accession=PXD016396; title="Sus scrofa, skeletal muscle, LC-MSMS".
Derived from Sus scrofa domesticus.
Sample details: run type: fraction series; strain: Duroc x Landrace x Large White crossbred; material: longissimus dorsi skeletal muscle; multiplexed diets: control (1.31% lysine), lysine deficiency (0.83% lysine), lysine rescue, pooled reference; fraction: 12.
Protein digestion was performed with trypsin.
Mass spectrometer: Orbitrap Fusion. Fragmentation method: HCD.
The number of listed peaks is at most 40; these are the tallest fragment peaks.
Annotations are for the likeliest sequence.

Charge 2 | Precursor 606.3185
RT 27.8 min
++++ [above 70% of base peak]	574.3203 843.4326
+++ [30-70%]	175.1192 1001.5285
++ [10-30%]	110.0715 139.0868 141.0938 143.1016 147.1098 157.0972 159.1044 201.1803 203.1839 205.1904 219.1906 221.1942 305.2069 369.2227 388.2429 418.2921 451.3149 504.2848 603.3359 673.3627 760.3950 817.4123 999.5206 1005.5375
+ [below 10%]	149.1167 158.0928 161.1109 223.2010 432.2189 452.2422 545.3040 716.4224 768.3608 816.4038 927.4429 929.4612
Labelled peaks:
y1-NH3 158.0928
y1 175.1192
y3 432.2189
y4 545.3040
parent-CH4SO²⁺ 574.3203
b3-CH4SO 603.3359
y5 673.3627
b4-CH4SO 716.4224
y6 760.3950
Top candidate: (+304.21)-M(+15.99)SQLQER - 99%
Modifications: an iTRAQ 8-plex tag on the N-terminus and oxidation on M1
Monoisotopic mass: 1210.6283 Da
Bonds covered: 5 of 6
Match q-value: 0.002
Observed mass: 1210.622 Da